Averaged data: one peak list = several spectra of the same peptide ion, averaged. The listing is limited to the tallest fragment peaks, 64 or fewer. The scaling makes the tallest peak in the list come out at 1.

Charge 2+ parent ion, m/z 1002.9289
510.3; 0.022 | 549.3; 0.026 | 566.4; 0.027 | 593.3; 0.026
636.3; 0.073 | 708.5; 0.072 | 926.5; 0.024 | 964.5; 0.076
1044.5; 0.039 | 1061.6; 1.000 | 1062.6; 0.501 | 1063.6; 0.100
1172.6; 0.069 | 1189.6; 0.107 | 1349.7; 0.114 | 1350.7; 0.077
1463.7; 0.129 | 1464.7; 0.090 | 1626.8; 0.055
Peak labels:
- y5, 636.3
- y9, 964.5
- y10, 1061.6
- y11, 1189.6
- y12, 1349.7
- y13, 1463.7
- y14, 1626.8
- y10-NH3, 1044.5
- y11-NH3, 1172.6
- b8-H2O, 926.5
- y10 isotope, 1062.6
- y12 isotope, 1350.7
- y13 isotope, 1464.7
Assignment: GASYYNC(+57.02)QPGAEANPYSR, probability 90%
Bond coverage: 7 of 17

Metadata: Species sampled: Zea mays. Fragment ions were generated by HCD. Fragment m/z values are accurate only to about 0.5.